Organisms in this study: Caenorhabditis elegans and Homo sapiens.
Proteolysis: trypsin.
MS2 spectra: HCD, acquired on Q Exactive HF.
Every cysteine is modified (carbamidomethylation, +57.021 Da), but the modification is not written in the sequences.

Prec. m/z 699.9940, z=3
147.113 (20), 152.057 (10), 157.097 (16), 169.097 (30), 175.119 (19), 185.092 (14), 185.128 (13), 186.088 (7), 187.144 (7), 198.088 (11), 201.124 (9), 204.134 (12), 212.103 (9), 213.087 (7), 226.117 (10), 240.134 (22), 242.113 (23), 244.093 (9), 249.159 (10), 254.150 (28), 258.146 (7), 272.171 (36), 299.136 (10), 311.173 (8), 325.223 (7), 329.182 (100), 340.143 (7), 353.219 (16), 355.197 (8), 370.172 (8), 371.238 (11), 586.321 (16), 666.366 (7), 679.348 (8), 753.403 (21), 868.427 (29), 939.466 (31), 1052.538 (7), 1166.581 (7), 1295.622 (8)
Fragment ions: y2 at 272.171, y9 at 939.466, y8 at 868.427, y7 at 753.403, y1 at 175.119, a2 at 157.097, b2 at 185.092, y3 at 371.238, b3 at 299.136, y12 at 1295.622, b4 at 370.172, y11 at 1166.581, y6 at 666.366, y10 at 1052.538
Peptide: SPNAGTSGMENLADSGTHVPR 99%
Mods: none
Elemental formula: C84H136N28O33S
Monoisotopic mass: 2096.9545 Da
Precursor error: +2.7 ppm
Matched intensity: 35%
Backbone bonds with an ion: 13 of 20
Source protein: ZM domain-containing protein (CELE_F56C9.6, H2KY89)
Position in protein: 113-133
Taxon: Caenorhabditis elegans
Residues the ladder does not order: S1-P2, G5-M9, G16-H18